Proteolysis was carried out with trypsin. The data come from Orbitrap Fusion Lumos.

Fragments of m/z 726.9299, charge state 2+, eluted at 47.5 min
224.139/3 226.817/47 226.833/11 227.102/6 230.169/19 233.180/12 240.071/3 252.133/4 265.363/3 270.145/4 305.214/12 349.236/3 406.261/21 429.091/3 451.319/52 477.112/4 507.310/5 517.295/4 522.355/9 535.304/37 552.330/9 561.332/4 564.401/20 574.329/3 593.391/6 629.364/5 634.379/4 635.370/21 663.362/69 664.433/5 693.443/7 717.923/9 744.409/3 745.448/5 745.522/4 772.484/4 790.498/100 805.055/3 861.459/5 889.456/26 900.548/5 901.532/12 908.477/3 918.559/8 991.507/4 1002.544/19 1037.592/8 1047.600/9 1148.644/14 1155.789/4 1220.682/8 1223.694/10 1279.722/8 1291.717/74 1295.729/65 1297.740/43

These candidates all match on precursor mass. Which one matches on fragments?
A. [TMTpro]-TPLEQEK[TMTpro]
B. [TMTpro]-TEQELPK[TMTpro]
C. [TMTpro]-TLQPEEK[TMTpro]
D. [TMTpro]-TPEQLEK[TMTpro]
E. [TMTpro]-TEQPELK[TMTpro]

Candidate E, [TMTpro]-TEQPELK[TMTpro].

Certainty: secure
Peak annotations:
- 790.498: y4+
- 663.362: b3+
- 451.319: y1+
- 535.304: b2+
- 889.456: b5+
- 406.261: b1+
- 635.370: a3+
- 564.401: y2+
- 1002.544: b6+
- 901.532: y5-NH3+
- 305.214: intact tag
- 1047.600: y6+
- 717.923: parent-H2O++
- 918.559: y5+
- 693.443: y3+
- 227.102: internal PE
- 861.459: a5+
- 900.548: y5-H2O+
- 507.310: a2+
- 517.295: b2-H2O+
- 772.484: y4-H2O+